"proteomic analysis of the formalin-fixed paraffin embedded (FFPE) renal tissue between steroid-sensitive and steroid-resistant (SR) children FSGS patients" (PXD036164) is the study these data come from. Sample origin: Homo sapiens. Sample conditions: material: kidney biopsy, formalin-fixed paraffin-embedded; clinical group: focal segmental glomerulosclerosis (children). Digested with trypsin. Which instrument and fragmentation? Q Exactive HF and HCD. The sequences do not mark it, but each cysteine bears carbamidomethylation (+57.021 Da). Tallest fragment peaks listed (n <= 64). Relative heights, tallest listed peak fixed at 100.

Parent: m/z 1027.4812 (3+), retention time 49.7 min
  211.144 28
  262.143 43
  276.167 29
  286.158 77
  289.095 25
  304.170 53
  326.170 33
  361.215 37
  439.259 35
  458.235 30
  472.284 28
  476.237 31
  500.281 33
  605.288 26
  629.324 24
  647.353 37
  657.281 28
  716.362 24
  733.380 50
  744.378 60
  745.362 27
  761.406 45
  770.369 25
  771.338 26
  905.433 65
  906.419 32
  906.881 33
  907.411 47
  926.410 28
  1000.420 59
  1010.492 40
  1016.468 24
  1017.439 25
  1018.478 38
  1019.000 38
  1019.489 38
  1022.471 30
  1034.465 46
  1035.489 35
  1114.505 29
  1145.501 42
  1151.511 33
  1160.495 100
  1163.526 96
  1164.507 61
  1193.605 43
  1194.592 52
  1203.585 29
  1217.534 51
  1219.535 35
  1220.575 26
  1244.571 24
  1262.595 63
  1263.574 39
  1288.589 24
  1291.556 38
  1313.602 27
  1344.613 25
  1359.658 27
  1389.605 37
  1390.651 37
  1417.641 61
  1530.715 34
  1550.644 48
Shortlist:
  [+27.9949]-KFPVFNPATEEELCQVEEGDKEDVDK, 0.90
PTMs: formylation on the N-terminus
Chemical formula: C133H202N32O50S
Share of listed intensity explained: 52%
Protein's organism: Homo sapiens
Stretches of unproven order: K1-F2, P3-V4, P7-E12, G19-D20, D25-K26
What each peak is: 1160.495 (y20++), 1163.526 (y10), 286.158 (b2-H2O), 905.433 (y8), 1262.595 (y11), 1417.641 (b12), 744.378 (b6-NH3), 304.170 (b2), 1217.534 (y21++), 733.380 (y6), 1550.644 (y13), 1034.465 (y9), 761.406 (b6), 262.143 (y2), 1145.501 (y10-H2O), 1390.651 (y12), 361.215 (y3), 647.353 (b5), 500.281 (b4), 1151.511 (y20-H2O++), 476.237 (y4), 458.235 (y4-H2O), 276.167 (a2), 657.281 (int PATEEE), 605.288 (y5), 1017.439 (y9-NH3), 1016.468 (y9-H2O), 716.362 (y6-NH3), 1244.571 (y11-H2O)